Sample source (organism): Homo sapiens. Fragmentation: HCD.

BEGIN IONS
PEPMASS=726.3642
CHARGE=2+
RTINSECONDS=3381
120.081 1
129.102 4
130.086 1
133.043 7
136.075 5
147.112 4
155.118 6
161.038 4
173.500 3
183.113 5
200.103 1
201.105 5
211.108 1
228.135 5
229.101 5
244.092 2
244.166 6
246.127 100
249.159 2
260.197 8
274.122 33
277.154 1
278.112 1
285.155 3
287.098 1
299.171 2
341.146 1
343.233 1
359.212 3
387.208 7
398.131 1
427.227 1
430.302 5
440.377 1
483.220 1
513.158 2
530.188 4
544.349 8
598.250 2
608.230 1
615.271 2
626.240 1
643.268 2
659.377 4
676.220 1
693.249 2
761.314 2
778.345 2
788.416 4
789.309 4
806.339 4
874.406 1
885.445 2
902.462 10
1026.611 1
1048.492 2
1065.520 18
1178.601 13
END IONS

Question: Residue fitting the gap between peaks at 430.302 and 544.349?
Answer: A difference of 114.047 is observed; it matches asparagine (N), residue mass 114.043.

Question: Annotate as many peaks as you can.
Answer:
* 147.112 = y1 +K
* 260.197 = y2 +I
* 430.302 = y4 +GI
* 544.349 = y5 +N
* 659.377 = y6 +D
* 788.416 = y7 +E
* 902.462 = y8 +N
* 1065.520 = y9 +Y
* 1178.601 = y10 +I
* 274.122 = b2 +C[+57.0215]I
* 387.208 = b3 +I
* 129.102 = y1-H2O
* 130.086 = y1-NH3
* 885.445 = y8-NH3
* 1048.492 = y9-NH3
* 133.043 = a1
* 246.127 = a2
* 359.212 = a3
* 244.092 = internal-NE
* 249.159 = internal-IY-CO
* 277.154 = internal-IY
* 278.112 = internal-YN
* 285.155 = internal-NGI
* 287.098 = internal-DNG
* 136.075 = Y immonium

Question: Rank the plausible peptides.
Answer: C[+57.0215]IIYNEDNGIIK
Match confidence: very strong